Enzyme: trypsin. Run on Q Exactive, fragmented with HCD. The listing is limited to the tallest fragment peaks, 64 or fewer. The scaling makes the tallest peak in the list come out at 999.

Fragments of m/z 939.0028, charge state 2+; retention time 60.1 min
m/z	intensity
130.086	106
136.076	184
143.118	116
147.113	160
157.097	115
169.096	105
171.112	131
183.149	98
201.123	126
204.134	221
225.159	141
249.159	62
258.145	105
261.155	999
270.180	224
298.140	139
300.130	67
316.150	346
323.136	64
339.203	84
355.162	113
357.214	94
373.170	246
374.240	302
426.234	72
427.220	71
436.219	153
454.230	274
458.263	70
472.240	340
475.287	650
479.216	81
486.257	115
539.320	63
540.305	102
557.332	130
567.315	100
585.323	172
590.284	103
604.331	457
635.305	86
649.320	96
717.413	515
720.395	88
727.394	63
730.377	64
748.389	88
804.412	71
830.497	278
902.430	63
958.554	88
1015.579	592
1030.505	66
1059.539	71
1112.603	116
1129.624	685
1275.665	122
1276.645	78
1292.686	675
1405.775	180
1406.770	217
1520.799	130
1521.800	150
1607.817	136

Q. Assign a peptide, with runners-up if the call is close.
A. VGLSDLYNGQILETIGGK, probability 0.99

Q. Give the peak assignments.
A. y1-NH3 130.086 | immonium Y 136.076 | int. GL-CO 143.118 | y1 147.113 | b2 157.097 | int. GL 171.112 | int. LS 201.123 | y2 204.134 | int. GLS 258.145 | y3 261.155 | b3 270.180 | int. LSD-H2O 298.140 | int. NGQ 300.130 | int. LSD 316.150 | b4-H2O 339.203 | b4 357.214 | int. GLSD 373.170 | y4 374.240 | b5-H2O 454.230 | y5-NH3 458.263 | b5 472.240 | y5 475.287 | int. SDLY 479.216 | a6 557.332 | b6-H2O 567.315 | b6 585.323 | y6 604.331 | y7 717.413 | a7 720.395 | b7-H2O 730.377 | b7 748.389 | y15++ 804.412 | y8 830.497 | b9-NH3 902.430 | y9 958.554 | y10 1015.579 | y11-NH3 1112.603 | y11 1129.624 | y12-NH3 1275.665 | y12 1292.686 | y13 1405.775 | y13 13C 1406.770 | y14 1520.799 | y14 13C 1521.800 | y15 1607.817